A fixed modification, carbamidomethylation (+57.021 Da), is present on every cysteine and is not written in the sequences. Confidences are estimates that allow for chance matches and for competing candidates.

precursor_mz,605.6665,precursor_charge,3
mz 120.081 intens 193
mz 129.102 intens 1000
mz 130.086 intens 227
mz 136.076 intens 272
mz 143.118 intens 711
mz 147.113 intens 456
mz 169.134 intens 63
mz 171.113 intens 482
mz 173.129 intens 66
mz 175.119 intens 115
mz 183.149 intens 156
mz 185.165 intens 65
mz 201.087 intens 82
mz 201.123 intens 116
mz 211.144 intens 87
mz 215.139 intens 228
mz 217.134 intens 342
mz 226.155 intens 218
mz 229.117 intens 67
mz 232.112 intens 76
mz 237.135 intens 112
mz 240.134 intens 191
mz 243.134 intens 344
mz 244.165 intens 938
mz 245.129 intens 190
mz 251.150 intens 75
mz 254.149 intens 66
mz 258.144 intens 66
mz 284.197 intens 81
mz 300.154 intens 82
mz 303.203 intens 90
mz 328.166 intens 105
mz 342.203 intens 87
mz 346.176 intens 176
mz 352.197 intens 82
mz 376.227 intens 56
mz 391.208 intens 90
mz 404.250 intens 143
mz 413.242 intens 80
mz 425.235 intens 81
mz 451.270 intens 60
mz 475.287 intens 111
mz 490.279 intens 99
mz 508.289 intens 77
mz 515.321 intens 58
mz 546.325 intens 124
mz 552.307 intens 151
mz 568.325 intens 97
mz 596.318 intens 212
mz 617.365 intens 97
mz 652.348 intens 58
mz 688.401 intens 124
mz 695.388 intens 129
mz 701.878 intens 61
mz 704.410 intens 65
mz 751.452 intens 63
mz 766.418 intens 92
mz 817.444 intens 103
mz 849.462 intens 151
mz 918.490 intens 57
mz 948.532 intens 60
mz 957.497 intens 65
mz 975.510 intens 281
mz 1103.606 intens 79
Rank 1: AVLEVAEKGTEAAAATGVK [secure]
PTMs: none
Calculated monoisotopic mass: 1813.9785 Da
Backbone bonds with an ion: 15 of 18
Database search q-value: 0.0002
Neutral mass: 1813.978 Da
Order not shown by the fragments: A1-V2, A6-E7, G17-V18
Peaks accounted for:
ion	m/z
y1-H2O	129.102
a2	143.118
b2	171.113
y1	147.113
y11	975.510
y1-NH3	130.086
internal TGV-H2O	240.134
y12++	552.307
y4	404.250
y8	688.401
y6	546.325
y5	475.287
y9	817.444
y7	617.365
y3	303.203
internal VLE	342.203
internal EVA	300.154
b3	284.197
b4	413.242
y12	1103.606
internal TGV	258.144
y11-H2O	957.497
y15++	701.878
y14++	652.348
y10	918.490

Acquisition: The peptides come from proteins digested with trypsin. Tandem mass spectra were obtained on Q Exactive.